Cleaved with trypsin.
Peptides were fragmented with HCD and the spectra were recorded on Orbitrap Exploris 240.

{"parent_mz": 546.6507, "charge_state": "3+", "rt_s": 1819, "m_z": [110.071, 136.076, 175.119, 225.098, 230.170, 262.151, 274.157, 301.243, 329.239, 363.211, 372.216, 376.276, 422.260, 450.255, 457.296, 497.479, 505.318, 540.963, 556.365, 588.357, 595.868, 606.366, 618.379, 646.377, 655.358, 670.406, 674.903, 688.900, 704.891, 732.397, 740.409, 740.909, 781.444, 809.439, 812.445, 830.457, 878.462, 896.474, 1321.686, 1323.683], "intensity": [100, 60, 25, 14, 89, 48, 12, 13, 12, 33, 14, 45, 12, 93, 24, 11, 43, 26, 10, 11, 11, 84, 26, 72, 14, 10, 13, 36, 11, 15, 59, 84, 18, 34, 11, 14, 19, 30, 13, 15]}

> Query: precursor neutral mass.
The neutral mass is 1636.930 Da, from (m/z − 1.00728) × 3.

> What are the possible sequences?
[TMT6plex]-VQVNYK[TMT6plex]GESR (prob. 99%)

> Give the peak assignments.
136.076 (immonium Y); 175.119 (y1); 230.170 (intact tag); 262.151 (y2); 301.243 (a1); 329.239 (b1); 457.296 (b2); 556.365 (b3); 595.868 (b6^2); 655.358 (y9^2); 670.406 (b4); 688.900 (b8^2)